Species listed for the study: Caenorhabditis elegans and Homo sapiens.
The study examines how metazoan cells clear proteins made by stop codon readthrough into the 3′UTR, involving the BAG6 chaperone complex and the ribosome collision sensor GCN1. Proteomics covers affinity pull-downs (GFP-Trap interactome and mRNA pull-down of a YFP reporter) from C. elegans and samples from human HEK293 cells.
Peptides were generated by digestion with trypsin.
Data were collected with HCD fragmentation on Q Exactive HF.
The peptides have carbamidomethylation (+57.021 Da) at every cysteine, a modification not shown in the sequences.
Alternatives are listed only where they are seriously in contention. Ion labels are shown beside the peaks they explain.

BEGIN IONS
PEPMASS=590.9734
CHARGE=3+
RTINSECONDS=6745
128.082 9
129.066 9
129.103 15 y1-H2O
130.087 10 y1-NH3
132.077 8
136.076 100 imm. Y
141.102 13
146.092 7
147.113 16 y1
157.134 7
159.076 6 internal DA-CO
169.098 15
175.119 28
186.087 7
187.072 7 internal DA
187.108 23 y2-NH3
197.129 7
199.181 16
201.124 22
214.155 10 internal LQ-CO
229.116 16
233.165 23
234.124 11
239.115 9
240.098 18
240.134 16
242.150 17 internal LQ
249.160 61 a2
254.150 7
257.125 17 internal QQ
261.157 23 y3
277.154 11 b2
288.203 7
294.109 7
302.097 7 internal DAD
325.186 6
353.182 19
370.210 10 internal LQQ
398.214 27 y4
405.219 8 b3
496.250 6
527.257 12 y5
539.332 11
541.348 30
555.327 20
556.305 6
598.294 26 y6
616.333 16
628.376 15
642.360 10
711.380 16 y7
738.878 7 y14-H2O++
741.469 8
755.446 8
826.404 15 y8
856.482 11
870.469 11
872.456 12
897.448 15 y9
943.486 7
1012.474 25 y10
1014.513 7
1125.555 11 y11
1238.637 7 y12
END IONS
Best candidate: YLQQLIDADLAEHGGK
Confidence: 0.99
Formula: C78H123N21O26
Monoisotopic mass: 1769.8948 Da
Precursor mass error: +2.0 ppm
Explained intensity: 52%
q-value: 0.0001
Protein match: Glycolipid transfer protein domain-containing protein (CELE_Y82E9BR.14, Q9BKS2)
Location: 91-106
Neutral mass: 1769.898 Da